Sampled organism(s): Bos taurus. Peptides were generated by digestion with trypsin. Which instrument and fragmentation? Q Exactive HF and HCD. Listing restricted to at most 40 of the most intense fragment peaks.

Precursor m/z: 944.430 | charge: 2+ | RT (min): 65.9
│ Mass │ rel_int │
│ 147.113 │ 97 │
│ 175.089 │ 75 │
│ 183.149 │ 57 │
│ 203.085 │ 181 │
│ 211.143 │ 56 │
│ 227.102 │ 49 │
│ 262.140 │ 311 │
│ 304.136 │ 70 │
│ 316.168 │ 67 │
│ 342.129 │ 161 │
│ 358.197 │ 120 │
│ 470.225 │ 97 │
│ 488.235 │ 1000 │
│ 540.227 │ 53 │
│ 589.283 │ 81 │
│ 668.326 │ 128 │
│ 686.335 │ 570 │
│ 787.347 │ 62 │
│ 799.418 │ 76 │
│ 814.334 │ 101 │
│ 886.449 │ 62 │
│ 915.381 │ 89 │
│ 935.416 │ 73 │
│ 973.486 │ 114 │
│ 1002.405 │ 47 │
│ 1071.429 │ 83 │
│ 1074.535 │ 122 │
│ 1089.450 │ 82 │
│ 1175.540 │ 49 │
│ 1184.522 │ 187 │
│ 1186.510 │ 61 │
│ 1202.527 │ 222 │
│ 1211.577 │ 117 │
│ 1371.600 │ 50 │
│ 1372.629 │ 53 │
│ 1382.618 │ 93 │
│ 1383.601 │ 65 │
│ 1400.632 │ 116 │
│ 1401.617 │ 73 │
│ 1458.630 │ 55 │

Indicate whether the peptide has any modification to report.
Yes. On the peptide: carbamidomethylation on C6.

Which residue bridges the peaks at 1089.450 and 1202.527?
The separation is 113.077, consistent with leucine or isoleucine (L/I) at residue mass 113.084.

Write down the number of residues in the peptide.
17 amino acid residues.

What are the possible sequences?
* MALNSC[+57.0215]HTSSLPTPEDK, 0.99

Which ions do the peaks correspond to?
mz,ion
147.113,y1
175.089,a2
183.149,int. LP-CO
203.085,b2
211.143,int. LP
227.102,int. PE
262.140,y2
316.168,b3
342.129,int. PED
470.225,y4-H2O
488.235,y4
540.227,int. PTPED
589.283,y5
668.326,y6-H2O
686.335,y6
799.418,y7
814.334,b7
886.449,y8
915.381,b8
935.416,p-H2O++
973.486,y9
1002.405,b9
1071.429,b10-H2O
1074.535,y10
1089.450,b10
1184.522,b11-H2O
1202.527,b11
1211.577,y11
1372.629,a13
1382.618,b13-H2O
1383.601,b13-NH3
1400.632,b13

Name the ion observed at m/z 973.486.
It is y9 at m/z 973.486: the last 9 residues (SSLPTPEDK), charge 1+.

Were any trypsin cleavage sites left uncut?
No site was missed.

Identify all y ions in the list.
y1, y2, y4, y5, y6, y7, y8, y9, y10 and y11.

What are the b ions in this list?
b2, b3, b7, b8, b9, b10, b11 and b13.